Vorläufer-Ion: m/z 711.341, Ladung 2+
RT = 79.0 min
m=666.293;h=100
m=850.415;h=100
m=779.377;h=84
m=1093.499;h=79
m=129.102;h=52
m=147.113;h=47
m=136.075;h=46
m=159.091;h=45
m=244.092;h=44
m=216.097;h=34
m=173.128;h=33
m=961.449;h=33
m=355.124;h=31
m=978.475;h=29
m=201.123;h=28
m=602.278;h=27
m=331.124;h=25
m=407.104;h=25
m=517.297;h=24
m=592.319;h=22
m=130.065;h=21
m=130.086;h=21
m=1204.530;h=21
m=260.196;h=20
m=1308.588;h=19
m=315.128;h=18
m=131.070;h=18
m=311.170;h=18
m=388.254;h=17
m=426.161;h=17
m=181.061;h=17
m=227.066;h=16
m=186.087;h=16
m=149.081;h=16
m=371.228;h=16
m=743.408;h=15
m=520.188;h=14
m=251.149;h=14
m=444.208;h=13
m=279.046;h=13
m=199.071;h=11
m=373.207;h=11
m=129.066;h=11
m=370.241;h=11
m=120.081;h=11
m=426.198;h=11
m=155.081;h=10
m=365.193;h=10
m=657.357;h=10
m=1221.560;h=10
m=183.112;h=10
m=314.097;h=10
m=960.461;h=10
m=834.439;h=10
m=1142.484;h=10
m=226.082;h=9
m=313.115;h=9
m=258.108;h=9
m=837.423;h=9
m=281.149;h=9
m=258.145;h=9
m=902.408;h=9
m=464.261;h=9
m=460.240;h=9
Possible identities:
- LSQDQALC[Methylthio]EQLK: 99%
PTMs: methylthio (MMTS) blocking on C8; Elemental formula: C58H100N16O21S2; Theoretical neutral mass: 1420.6690 Da; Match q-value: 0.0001; From protein: UspA domain-containing protein (AXG93_3817s1360, A0A176W1T9); Protein's organism: Marchantia polymorpha; Neutral mass: 1420.667 Da
Labelled peaks:
129.102	y1-H2O
130.086	y1-NH3
147.113	y1
173.128	a2
183.112	b2-H2O
201.123	b2
216.097	SQ internal
244.092	QD internal
258.108	EQ internal
260.196	y2
279.046	C[Methylthio]E internal
311.170	b3-H2O
313.115	SQD-H2O internal
315.128	DQA internal
331.124	SQD internal
370.241	y3-H2O
371.228	y3-NH3
388.254	y3
407.104	C[Methylthio]EQ internal
426.198	b4-H2O
444.208	b4
517.297	y4
520.188	LC[Methylthio]EQ internal
602.278	y10-H2O++
666.293	y5
779.377	y6
850.415	y7
960.461	y8-H2O
961.449	y8-NH3
978.475	y8
1093.499	y9
1204.530	y10-NH3
1221.560	y10
1308.588	y11

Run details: The material is from Marchantia polymorpha. Proteins were subjected to digestion with trypsin. Acquired on Orbitrap Exploris 480 with HCD.